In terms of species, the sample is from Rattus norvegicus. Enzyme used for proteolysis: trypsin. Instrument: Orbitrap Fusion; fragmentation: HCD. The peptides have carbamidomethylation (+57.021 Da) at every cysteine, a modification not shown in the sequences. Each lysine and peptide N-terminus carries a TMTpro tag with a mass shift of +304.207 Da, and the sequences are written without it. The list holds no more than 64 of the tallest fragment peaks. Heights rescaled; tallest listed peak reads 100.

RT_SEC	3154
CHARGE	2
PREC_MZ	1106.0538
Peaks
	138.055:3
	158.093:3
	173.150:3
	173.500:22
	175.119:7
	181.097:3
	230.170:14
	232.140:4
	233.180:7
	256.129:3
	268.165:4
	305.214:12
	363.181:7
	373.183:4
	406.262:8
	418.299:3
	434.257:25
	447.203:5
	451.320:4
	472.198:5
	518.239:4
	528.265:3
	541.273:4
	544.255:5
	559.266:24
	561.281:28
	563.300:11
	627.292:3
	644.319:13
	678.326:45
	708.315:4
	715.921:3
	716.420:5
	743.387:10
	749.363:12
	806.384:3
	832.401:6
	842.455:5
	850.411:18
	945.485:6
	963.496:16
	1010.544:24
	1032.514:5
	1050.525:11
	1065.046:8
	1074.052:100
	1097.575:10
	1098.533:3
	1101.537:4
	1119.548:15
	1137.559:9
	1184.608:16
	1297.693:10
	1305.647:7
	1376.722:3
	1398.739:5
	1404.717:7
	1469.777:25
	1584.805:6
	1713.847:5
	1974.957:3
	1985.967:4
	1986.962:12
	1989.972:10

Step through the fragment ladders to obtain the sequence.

Precursor record: m/z 1106.0538 | charge 2+ | neutral mass 2210.093 Da.

y series, read from the C-terminus, beginning at water plus a proton (19.018):
y1 175.119: +156.101 = R
y2 232.140: +57.021 = G
y3 363.181: +131.041 = M
y5 561.281: +198.100 = a gap, perhaps P + T
y6 708.315: +147.034 = M(+15.99)
The last y ion falls 1502.79 short of MH+, which corresponds to a stretch of undetermined residues

b series, N-terminal residue first, counted from a proton (1.007):
b1 434.257: +433.250 = E with the terminal +304.21
b2 563.300: +129.043 = E
b3 678.326: +115.026 = D
b4 749.363: +71.037 = A
b5 850.411: +101.048 = T
b6 963.496: +113.085 = L/I
b7 1050.525: +87.029 = S
b8 1137.559: +87.034 = S
b10 1305.647: +168.088 = a gap, perhaps A + P
b11 1404.717: +99.070 = V

From b 1404.717, y 708.315 and the neutral mass: 99.08 = V

Sequence with mass gaps: EEDATLSS[168.088]VVM[+15.9949][198.100]MGR. L = Leu or Ile.

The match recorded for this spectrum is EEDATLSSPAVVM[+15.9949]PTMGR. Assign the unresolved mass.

The gap of 168.088 is PA, calculated 168.090.
The gap of 198.100 is PT, calculated 198.100.
Its calculated mass is 2210.088 Da, and the precursor gives 2210.093.

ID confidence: 99%
Fragment annotation:
175.119,y1 +R
232.140,y2 +G
363.181,y3 +M
561.281,y5 +PT
708.315,y6 +M[+15.9949]
434.257,b1 +E
563.300,b2 +E
678.326,b3 +D
749.363,b4 +A
850.411,b5 +T
963.496,b6 +L
1050.525,b7 +S
1137.559,b8 +S
1305.647,b10 +PA
1404.717,b11 +V
158.093,y1-NH3
447.203,y4-NH3
544.255,y5-NH3
644.319,y6-CH4SO
743.387,y7-CH4SO
842.455,y8-CH4SO
1010.544,y10-CH4SO
1097.575,y11-CH4SO
1184.608,y12-CH4SO
1297.693,y13-CH4SO
1398.739,y14-CH4SO
1469.777,y15-CH4SO
1584.805,y16-CH4SO
1713.847,y17-CH4SO
832.401,b5-H2O
945.485,b6-H2O
1032.514,b7-H2O
1119.548,b8-H2O
406.262,a1
1376.722,a11
1074.052,precursor-CH4SO++
256.129,int(SPA)
268.165,int(PAV)
305.214,intact tag